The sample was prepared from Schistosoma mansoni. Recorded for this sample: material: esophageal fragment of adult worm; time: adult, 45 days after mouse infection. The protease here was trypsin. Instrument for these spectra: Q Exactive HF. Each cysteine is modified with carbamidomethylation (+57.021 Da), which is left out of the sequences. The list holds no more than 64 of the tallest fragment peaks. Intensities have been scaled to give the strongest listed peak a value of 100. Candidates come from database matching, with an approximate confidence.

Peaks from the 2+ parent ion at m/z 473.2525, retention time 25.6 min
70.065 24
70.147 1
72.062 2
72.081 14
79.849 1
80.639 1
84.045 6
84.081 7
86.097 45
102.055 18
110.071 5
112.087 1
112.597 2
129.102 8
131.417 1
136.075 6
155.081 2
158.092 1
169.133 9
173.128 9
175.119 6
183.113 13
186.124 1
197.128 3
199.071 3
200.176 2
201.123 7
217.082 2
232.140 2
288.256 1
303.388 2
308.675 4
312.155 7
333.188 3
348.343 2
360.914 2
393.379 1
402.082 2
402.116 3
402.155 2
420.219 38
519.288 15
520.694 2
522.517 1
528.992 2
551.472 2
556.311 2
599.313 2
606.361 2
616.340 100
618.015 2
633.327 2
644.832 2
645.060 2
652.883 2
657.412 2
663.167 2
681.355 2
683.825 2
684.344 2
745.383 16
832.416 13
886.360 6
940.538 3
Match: LSEPVSTGR
Confidence: 0.99
Could also be: none in contention
Mods: none | Elemental formula: C39H68N12O15 | Error: -2.4 ppm | Intensity explained: 80% | Bonds covered: 8 of 8
Annotated peaks:
70.065 24 imm. P
70.147 1 ?
72.062 2 ?
72.081 14 imm. V
79.849 1 ?
80.639 1 ?
84.045 6 imm. E-H2O
84.081 7 ?
86.097 45 imm. L/I
102.055 18 imm. E
110.071 5 ?
112.087 1 imm. R-NH3
112.597 2 ?
129.102 8 ?
131.417 1 ?
136.075 6 ?
155.081 2 ?
158.092 1 y1-NH3
169.133 9 int(PV-CO)
173.128 9 a2
175.119 6 y1
183.113 13 b2-H2O
186.124 1 ?
197.128 3 int(PV)
199.071 3 int(SE-H2O)
200.176 2 ?
201.123 7 b2
217.082 2 int(SE)
232.140 2 y2
288.256 1 ?
303.388 2 ?
308.675 4 y6++
312.155 7 b3-H2O
333.188 3 y3
348.343 2 ?
360.914 2 ?
393.379 1 ?
402.082 2 ?
402.116 3 ?
402.155 2 ?
420.219 38 y4
519.288 15 y5
520.694 2 ?
522.517 1 ?
528.992 2 ?
551.472 2 ?
556.311 2 ?
599.313 2 y6-NH3
606.361 2 ?
616.340 100 y6
618.015 2 ?
633.327 2 ?
644.832 2 ?
645.060 2 ?
652.883 2 ?
657.412 2 ?
663.167 2 ?
681.355 2 ?
683.825 2 ?
684.344 2 ?
745.383 16 y7
832.416 13 y8
886.360 6 ?
940.538 3 ?